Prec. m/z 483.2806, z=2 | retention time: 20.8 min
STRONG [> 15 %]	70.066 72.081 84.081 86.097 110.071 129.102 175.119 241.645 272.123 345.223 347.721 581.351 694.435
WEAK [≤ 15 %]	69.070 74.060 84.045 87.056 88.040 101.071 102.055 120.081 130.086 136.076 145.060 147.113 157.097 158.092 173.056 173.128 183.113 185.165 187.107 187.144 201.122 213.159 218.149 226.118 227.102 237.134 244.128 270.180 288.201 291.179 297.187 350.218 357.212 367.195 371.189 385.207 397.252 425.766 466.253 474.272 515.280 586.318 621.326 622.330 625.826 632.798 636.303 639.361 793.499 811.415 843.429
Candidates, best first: {"N[+0.9840]GVIVHGLR": "99%"}
Mods: deamidation on N1
Chemical formula: C42H72N14O12
Monoisotopic mass: 964.5454 Da
Mass error: +1.3 ppm
Cleavages seen: 8 of 8
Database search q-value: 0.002
Precursor neutral mass: 964.547 Da
Order taken from the database: none
Peak assignments: 175.119 y1, 288.201 y2, 345.223 y3, 241.645 y4 2+, 581.351 y5, 291.179 y5 2+, 694.435 y6, 347.721 y6 2+, 793.499 y7, 397.252 y7 2+, 425.766 y8 2+, 173.056 b2, 272.123 b3, 385.207 b4, 158.092 y1-NH3, 367.195 b4-H2O, 88.040 a1, 145.060 a2, 244.128 a3, 357.212 a4, 474.272 parent-H2O 2+, 129.102 int GV-CO, 157.097 int GV, 185.165 int VI-CO, 213.159 int VI, 237.134 int VH, 270.180 int GVI, 350.218 int IVH, 72.081 Imm-V, 86.097 Imm-L/I, 110.071 Imm-H

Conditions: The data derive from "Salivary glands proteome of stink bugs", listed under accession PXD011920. The sample: material: salivary glands (mature females); extract: soluble protein, trypsin digest. Protease: trypsin. The spectra were recorded on Q Exactive Plus.